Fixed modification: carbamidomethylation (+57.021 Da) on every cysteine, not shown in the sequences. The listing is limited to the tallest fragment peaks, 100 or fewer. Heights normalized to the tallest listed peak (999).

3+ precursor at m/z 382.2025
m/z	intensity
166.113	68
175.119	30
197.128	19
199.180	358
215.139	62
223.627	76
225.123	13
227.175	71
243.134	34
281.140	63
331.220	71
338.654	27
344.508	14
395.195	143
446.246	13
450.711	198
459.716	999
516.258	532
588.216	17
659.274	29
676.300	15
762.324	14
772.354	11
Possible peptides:
  LIEIDDDRR (0.99)
Mods: none; Chemical formula: C47H81N15O18; Monoisotopic mass: 1143.5884 Da; Bond coverage: 8 of 8; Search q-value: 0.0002
Marked peaks: {"y2++": 166.113, "y1": 175.119, "a2": 199.180, "int IE-CO": 215.139, "y3++": 223.627, "int IE-H2O": 225.123, "b2": 227.175, "int IE": 243.134, "y4++": 281.140, "y2": 331.220, "y5++": 338.654, "y8+++": 344.508, "y6++": 395.195, "y3": 446.246, "y7-H2O++": 450.711, "y7++": 459.716, "y8++": 516.258, "y5-NH3": 659.274, "y5": 676.300, "y6-NH3": 772.354}

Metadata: Source species: Schizosaccharomyces pombe. The sample: strain: h- cwf28-TAP::KanMX4; genotype: Cwf28 C-terminally TAP-tagged; material: tandem affinity purification eluate from cells; treatment: bait: Cwf28-TAP; medium: YE + 5S, 32 °C; extract: tandem affinity purification, tryptic digest. The digest was prepared with trypsin. Peptides were fragmented with HCD and the spectra were recorded on LTQ Orbitrap Elite.